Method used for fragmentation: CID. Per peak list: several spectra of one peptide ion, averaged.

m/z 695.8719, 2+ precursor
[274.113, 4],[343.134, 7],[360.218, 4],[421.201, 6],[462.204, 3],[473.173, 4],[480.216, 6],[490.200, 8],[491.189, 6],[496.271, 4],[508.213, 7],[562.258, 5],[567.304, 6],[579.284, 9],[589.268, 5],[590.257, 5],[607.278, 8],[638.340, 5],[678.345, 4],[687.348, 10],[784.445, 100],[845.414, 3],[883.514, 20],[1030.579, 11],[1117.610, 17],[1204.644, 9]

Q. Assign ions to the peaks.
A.
mz,ion
360.218,y4
784.445,y8
883.514,y9
1030.579,y10
1117.610,y11
1204.644,y12
274.113,b2
508.213,b4
607.278,b5
343.134,b3-18
490.200,b4-18
589.268,b5-18
480.216,a4
579.284,a5
687.348,prec-17^2+
421.201,int(SSFV)
496.271,int(PDLVA)
567.304,int(PDLVAA)

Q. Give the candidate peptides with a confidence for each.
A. WSSFVPDLVAAAK
Assignment confidence: confident
Alternative assignments: none close

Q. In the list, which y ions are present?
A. y4, y8, y9, y10, y11 and y12.

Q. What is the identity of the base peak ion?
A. At m/z 784.445 the ion is y8, which denotes the last 8 residues (PDLVAAAK), charge 1+.